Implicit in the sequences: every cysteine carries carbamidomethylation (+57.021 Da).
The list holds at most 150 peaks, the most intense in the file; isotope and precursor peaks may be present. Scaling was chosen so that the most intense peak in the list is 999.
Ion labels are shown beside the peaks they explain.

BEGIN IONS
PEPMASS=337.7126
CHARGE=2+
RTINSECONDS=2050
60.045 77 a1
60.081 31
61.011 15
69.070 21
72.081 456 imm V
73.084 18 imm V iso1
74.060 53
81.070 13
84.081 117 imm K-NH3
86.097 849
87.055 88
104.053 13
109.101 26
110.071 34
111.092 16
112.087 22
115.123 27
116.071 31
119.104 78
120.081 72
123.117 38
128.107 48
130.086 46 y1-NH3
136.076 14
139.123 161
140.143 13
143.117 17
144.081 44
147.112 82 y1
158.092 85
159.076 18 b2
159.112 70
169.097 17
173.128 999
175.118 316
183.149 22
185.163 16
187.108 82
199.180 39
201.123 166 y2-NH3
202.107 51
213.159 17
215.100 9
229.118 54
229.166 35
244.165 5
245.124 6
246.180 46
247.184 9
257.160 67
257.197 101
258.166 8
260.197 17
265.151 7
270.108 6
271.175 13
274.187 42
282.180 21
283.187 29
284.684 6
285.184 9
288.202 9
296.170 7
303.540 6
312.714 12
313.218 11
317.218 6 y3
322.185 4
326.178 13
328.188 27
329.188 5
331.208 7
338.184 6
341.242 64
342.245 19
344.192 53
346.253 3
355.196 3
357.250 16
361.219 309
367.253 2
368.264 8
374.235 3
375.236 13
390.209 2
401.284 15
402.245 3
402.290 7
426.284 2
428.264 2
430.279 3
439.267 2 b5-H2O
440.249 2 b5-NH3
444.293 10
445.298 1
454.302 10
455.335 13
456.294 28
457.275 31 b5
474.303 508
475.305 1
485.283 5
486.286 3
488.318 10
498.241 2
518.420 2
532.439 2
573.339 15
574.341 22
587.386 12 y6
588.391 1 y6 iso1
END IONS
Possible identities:
* SAAKVAK, 0.90
Molecular formula: C29H55N9O9; Theoretical neutral mass: 673.4123 Da; Matched intensity: 17%; Bond coverage: 5 of 6; Observed mass: 673.411 Da; Order taken from the database: A3-K4

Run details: The specimen is from Schistosoma mansoni. Recorded for this sample: material: male head; time: adult, 45 days after mouse infection; sex: male. The digest was prepared with trypsin.